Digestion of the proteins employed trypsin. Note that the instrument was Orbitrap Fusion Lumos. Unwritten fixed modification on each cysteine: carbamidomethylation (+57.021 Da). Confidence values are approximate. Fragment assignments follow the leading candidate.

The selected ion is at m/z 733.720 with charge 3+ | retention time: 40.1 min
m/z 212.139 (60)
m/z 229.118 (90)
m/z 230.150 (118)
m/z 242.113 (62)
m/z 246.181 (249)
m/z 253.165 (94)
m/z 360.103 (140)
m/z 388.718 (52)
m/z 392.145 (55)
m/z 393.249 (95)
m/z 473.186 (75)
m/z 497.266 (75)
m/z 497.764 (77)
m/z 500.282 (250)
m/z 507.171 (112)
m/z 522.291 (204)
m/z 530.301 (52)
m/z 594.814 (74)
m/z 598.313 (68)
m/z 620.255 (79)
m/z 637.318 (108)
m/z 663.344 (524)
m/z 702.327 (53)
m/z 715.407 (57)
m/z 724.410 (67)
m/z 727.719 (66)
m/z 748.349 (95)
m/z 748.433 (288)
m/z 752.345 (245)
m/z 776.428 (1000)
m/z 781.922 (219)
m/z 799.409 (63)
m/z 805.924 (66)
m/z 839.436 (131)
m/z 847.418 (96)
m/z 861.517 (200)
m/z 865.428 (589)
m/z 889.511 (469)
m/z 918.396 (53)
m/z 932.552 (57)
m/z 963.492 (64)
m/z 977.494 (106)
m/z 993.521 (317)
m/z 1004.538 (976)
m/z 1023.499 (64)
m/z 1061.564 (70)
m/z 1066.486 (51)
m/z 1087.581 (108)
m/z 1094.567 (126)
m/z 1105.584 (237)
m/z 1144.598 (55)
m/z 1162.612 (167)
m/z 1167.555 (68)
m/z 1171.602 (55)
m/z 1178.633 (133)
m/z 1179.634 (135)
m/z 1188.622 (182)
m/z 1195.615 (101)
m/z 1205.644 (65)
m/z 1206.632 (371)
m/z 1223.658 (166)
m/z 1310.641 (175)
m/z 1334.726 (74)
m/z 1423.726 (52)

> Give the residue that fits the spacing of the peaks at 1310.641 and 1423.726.
The gap amounts to 113.085; the matching residue is leucine or isoleucine (L/I) at residue mass 113.084.

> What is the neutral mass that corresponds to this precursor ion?
2198.138 Da, calculated as (m/z − 1.00728) × 3.

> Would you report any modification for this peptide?
No reportable modification.

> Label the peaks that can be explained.
  776.428 b6
  1004.538 b8
  865.428 y7
  663.344 b5
  889.511 b7
  1206.632 b10
  993.521 y8
  748.433 a6
  500.282 b4
  246.181 y2
  752.345 y6
  1105.584 b9
  781.922 b13^2+
  522.291 y4
  861.517 a7
  1188.622 b10-H2O
  1310.641 y11
  360.103 int(DDE)
  1179.634 a10 isotope
  1178.633 a10
  839.436 b14^2+
  1094.567 y9
  230.150 int(TK)
  507.171 int(DDEF)
  637.318 y5
  1087.581 b9-H2O
  977.494 b16^2+
  1195.615 y10
  847.418 y7-H2O
  393.249 y3
  253.165 b2-NH3
  229.118 int(ID)
  497.764 y8^2+ isotope
  497.266 y8^2+
  473.186 int(LDDE)
  594.814 b10-H2O^2+
  1334.726 b11
  598.313 y10^2+
  724.410 b12^2+
  727.719 precursor-H2O^3+
  212.139 int(TK-H2O)
  715.407 b12-H2O^2+
  392.145 int(DEF)
  1423.726 y12
  388.718 b6^2+

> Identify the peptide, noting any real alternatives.
IRTEYLIDTTKLDDEFVK (secure, 99%)